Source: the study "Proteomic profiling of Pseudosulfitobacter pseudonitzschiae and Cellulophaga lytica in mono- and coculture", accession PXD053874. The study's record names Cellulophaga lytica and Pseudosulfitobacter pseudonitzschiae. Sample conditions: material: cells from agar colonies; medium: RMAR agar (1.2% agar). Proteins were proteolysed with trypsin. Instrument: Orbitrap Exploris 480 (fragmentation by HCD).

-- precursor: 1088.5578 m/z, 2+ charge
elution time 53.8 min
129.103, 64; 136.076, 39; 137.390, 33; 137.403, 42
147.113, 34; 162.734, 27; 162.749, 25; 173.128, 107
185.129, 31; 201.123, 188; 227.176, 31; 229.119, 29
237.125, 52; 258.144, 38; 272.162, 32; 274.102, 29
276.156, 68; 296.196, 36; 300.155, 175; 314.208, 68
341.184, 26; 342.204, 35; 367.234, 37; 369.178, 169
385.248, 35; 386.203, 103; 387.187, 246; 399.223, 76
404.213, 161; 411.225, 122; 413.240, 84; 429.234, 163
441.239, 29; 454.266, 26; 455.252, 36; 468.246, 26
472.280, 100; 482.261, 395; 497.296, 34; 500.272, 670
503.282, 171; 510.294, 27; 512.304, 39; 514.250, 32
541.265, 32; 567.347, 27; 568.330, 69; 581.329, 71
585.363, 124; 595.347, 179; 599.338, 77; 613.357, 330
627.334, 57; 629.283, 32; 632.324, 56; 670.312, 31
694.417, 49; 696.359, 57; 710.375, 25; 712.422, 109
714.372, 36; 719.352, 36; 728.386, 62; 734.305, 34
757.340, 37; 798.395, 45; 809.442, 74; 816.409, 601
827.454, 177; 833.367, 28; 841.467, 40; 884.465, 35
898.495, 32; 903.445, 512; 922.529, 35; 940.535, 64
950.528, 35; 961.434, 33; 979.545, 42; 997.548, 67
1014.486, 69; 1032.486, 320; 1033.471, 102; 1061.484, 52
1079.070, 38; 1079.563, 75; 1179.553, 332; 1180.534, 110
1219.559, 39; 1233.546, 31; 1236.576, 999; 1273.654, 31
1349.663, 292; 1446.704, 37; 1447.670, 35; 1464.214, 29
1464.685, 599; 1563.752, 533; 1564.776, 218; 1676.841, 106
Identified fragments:
1236.576 → y11
500.272 → b5
816.409 → y7
1464.685 → y13
1563.752 → y14
903.445 → y8
482.261 → b5-H2O
1179.553 → y10
613.357 → b6
1032.486 → y9
1349.663 → y12
387.187 → y3-NH3
201.123 → b2
595.347 → b6-H2O
827.454 → b8
300.155 → internal LDA
503.282 → y4
429.234 → b4
404.213 → y3
585.363 → a6
411.225 → b4-H2O
712.422 → b7
173.128 → a2
1676.841 → y15
386.203 → y3-H2O
472.280 → a5
413.240 → internal LLDA
399.223 → internal DAIV
809.442 → b8-H2O
276.156 → y2
314.208 → b3
997.548 → b10
940.535 → b9
129.103 → y1-H2O
632.324 → y5
694.417 → b7-H2O
798.395 → y7-H2O
979.545 → b10-H2O
1219.559 → y11-NH3
258.144 → y2-H2O
719.352 → y6
296.196 → b3-H2O
1447.670 → y13-NH3
342.204 → internal LLD
922.529 → b9-H2O
147.113 → y1
541.265 → internal PSEVQ
185.129 → internal AI
227.176 → internal LL
229.119 → internal LD
Possible identities:
#1 SLLDAIVDLGFESPSEVQEK (prob. 99%)
PTMs: none; Formula: C96H154N22O35; Explained intensity: 79%; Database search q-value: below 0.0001; Protein's organism: Cellulophaga lytica; Observed mass: 2175.101 Da; Residues the ladder does not order: S1-L2